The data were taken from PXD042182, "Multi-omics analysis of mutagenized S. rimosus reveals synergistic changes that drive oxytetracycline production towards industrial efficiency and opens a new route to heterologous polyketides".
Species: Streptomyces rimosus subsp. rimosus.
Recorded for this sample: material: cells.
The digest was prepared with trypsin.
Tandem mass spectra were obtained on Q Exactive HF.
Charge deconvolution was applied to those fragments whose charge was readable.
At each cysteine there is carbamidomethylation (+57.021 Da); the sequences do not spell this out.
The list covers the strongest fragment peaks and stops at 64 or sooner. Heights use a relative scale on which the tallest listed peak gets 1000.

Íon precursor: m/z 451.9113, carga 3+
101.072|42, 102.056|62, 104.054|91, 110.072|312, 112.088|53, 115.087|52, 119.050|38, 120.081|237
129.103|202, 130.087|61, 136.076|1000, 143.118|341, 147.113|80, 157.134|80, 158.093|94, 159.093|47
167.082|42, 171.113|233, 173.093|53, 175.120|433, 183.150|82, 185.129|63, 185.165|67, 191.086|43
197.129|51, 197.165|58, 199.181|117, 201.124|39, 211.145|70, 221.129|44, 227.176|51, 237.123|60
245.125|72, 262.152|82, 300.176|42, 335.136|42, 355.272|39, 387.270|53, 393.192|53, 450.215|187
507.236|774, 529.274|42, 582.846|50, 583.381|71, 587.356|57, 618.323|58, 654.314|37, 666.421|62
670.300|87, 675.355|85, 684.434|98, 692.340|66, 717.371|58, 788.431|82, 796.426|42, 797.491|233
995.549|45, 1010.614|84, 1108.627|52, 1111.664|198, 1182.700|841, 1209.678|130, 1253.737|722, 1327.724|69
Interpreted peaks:
ion	m/z
immonium M	104.054
immonium R-NH3	112.088
immonium Y	136.076
y(1)-NH3+	158.093
y(1)+	175.120
y(2)-NH3+	245.125
y(2)+	262.152
b(3)+	355.272
y(3)+	393.192
y(4)+	450.215
y(5)+	507.236
b(5)+	583.381
b(6)-H2O+	666.421
y(6)+	670.300
b(6)+	684.434
Candidate: KIIIDTYGGMSR (99%)
Matched intensity: 36%
Bonds covered: 8 of 11
Taxon: Streptomyces rimosus
Measured neutral mass: 1352.712 Da
Order not shown by the fragments: K1-I3, I4-D5